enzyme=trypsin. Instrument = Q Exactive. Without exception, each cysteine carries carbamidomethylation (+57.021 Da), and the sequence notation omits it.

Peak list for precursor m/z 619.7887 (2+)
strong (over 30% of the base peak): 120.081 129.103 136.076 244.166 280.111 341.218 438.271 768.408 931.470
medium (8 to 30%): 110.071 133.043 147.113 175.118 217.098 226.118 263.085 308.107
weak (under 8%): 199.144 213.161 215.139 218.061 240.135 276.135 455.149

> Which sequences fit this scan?
CFYGCLPPPK
Match probability: 0.99

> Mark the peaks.
280.111: a2+, 438.271: y4+, 120.081: F immonium, 129.103: y1-H2O+, 244.166: y2+, 341.218: y3+, 768.408: y7+, 931.470: y8+, 136.076: Y immonium, 308.107: b2+, 147.113: y1+, 133.043: a1+, 218.061: int GC